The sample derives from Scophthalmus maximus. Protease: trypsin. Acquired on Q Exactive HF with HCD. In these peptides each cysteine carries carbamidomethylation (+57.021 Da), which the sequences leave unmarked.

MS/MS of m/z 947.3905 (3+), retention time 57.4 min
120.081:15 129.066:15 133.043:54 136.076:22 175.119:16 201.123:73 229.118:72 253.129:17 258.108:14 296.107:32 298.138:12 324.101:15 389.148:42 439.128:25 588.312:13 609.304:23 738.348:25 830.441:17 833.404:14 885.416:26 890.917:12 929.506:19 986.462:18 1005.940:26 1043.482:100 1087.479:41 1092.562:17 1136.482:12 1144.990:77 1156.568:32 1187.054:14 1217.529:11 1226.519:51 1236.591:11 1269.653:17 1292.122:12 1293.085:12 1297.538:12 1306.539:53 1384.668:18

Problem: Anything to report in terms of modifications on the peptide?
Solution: Negative.

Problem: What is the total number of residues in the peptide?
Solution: 24 residues.

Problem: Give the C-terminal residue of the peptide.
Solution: The residue is arginine (R).

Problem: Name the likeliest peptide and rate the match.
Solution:
* VECYDYDDDGSHDLIGTFETTMTR | 99%

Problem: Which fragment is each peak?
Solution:
- F immonium, 120.081
- C(cam) immonium, 133.043
- Y immonium, 136.076
- y1, 175.119
- a2, 201.123
- b2, 229.118
- internal-CY-CO, 296.107
- internal-CY, 324.101
- b3, 389.148
- internal-CYD, 439.128
- y5, 609.304
- y6, 738.348
- y15++, 833.404
- y7, 885.416
- y16++, 890.917
- y8, 986.462
- y18++, 1005.940
- y9, 1043.482
- y19++, 1087.479
- y20-NH3++, 1136.482
- y20++, 1144.990
- y10, 1156.568
- y21++, 1226.519
- y11, 1269.653
- y22-H2O++, 1297.538
- y22++, 1306.539
- y12, 1384.668

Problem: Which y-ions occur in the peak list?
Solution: y1, y5, y6, y7, y8, y9, y10, y11, y12, y15, y16, y18, y19, y20, y21 and y22.

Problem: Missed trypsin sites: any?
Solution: No site was missed.

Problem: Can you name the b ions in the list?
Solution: b2 and b3.